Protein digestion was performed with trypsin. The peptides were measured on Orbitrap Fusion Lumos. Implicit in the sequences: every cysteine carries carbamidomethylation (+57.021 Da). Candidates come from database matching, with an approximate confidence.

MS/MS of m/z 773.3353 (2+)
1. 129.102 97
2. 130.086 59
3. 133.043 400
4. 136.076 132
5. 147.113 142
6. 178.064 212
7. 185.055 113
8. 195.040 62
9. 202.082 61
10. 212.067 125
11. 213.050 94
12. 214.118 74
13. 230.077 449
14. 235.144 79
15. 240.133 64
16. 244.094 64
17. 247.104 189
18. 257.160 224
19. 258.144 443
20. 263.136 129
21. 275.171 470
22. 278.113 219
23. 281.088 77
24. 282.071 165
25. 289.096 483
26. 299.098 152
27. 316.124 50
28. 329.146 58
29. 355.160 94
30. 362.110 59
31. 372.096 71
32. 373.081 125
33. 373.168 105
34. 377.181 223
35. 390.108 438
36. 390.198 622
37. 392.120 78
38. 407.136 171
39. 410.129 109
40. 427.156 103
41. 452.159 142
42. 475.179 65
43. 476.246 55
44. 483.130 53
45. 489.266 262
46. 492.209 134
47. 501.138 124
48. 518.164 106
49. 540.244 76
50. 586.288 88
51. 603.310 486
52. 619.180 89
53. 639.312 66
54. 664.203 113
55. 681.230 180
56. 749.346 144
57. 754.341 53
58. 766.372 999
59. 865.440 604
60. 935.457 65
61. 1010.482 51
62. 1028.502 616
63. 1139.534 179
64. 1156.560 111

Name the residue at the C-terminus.
Residue: lysine (K).

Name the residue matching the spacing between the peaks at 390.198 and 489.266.
The gap equals 99.068 and corresponds to valine (V), which has a residue mass of 99.068.

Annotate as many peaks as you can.
129.102 → y1-H2O
130.086 → y1-NH3
133.043 → imm C(cam)
136.076 → imm Y
147.113 → y1
202.082 → a2
212.067 → b2-H2O
213.050 → b2-NH3
214.118 → internal NV
230.077 → b2
235.144 → internal YV-CO
244.094 → internal DQ
257.160 → y2-H2O
258.144 → y2-NH3
263.136 → internal YV
275.171 → y2
278.113 → internal YN
289.096 → internal CQ
329.146 → internal NVD
362.110 → a3
372.096 → b3-H2O
373.081 → b3-NH3
373.168 → y3-NH3
377.181 → internal VYN
390.108 → b3
390.198 → y3
452.159 → internal CQY
476.246 → internal VYNV
489.266 → y4
492.209 → internal YNVD
501.138 → b4-NH3
518.164 → b4
540.244 → internal YVYN
586.288 → y5-NH3
603.310 → y5
664.203 → b5-NH3
681.230 → b5
749.346 → y6-NH3
766.372 → y6
865.440 → y7
1028.502 → y8
1139.534 → y9-NH3
1156.560 → y9

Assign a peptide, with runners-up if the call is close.
DNCQYVYNVDQK
Probability correct: 99%
Alternative assignments: nothing close

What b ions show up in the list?
b2, b3, b4 and b5.

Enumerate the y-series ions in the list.
y1, y2, y3, y4, y5, y6, y7, y8 and y9.